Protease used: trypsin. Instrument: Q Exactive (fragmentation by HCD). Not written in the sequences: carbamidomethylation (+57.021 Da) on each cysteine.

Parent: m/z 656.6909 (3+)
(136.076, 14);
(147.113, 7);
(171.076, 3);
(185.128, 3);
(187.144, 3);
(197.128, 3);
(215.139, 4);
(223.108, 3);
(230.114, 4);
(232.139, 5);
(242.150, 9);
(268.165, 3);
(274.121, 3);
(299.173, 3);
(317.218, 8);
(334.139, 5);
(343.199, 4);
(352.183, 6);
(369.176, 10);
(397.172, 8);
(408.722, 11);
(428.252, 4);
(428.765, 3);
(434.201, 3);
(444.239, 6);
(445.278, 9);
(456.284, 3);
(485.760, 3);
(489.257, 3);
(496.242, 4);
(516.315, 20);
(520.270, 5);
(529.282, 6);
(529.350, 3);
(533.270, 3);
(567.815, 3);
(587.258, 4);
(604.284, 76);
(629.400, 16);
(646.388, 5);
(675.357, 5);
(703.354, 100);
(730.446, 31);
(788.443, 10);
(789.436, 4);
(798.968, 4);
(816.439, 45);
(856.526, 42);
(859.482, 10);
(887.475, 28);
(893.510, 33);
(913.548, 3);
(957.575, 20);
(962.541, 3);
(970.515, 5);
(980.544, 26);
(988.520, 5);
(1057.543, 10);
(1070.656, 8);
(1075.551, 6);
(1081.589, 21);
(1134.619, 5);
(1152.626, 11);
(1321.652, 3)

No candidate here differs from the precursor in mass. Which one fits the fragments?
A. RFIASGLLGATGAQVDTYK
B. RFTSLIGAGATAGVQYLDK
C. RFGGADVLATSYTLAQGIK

C, i.e. RFGGADVLATSYTLAQGIK.

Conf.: 0.99
Fragment assignments: b7 = 703.35, b6 = 604.28, b8 = 816.44, y8 = 893.51, y7 = 730.45, b9 = 887.48, y9 = 980.54, y10 = 1081.59, y5 = 516.32, y6 = 629.40, Y immonium = 136.08, b8²⁺ = 408.72, y11 = 1152.63, b11-H2O = 1057.54, a8 = 788.44, a9 = 859.48, y4 = 445.28, y3 = 317.22, y1 = 147.11, b7²⁺ = 352.18, b11 = 1075.55, b9²⁺ = 444.24, b10 = 988.52, b10-H2O = 970.52, y11-H2O = 1134.62, a7 = 675.36, y4-NH3 = 428.25, int(TL) = 215.14, b6-NH3 = 587.26, y9-H2O = 962.54, b13-H2O = 1321.65, y11-H2O²⁺ = 567.82, int(TL-H2O) = 197.13, int(LA) = 185.13, b10-H2O²⁺ = 485.76, int(QGI) = 299.17, int(TL-CO) = 187.14, b5 = 489.26